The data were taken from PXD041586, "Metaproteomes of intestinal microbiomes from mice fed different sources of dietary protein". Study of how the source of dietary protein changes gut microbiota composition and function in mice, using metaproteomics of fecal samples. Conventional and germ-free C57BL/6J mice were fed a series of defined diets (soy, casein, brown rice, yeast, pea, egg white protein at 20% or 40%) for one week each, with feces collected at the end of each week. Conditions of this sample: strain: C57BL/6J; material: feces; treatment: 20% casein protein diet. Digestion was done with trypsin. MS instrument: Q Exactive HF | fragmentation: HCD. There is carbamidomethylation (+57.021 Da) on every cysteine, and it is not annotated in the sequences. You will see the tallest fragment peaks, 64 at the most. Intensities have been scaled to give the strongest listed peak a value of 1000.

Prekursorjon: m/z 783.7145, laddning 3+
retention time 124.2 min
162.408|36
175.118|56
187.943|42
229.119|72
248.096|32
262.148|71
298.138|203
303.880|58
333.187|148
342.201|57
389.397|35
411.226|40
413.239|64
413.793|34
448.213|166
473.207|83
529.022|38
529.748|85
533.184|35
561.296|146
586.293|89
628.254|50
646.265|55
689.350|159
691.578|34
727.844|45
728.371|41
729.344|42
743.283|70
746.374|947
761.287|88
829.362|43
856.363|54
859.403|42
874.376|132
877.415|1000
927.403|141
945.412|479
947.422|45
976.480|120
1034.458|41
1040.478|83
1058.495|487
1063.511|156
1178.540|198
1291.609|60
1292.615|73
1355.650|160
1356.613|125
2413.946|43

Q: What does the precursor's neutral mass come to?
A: M = (m/z − 1.00728) × 3 = 2348.122 Da.

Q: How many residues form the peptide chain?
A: Residue count: 22.

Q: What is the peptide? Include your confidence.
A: SDSQDLDLAILDSVMGQLDASR
Est. probability: 99%
Runners-up: -

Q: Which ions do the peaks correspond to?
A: 175.118 y1, 262.148 y2, 333.187 y3, 448.213 y4, 561.296 y5, 689.350 y6, 746.374 y7, 877.415 y8, 976.480 y9, 1063.511 y10, 1178.540 y11, 533.184 b5, 646.265 b6, 761.287 b7, 874.376 b8, 945.412 b9, 1058.495 b10, 728.371 y7-H2O, 729.344 y7-NH3, 859.403 y8-H2O, 628.254 b6-H2O, 743.283 b7-H2O, 856.363 b8-H2O, 927.403 b9-H2O, 1040.478 b10-H2O, 1356.613 b13-NH3, 229.119 int(DL), 342.201 int(LDL), 413.239 int(LDLA)

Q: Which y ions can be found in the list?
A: y1, y2, y3, y4, y5, y6, y7, y8, y9, y10 and y11.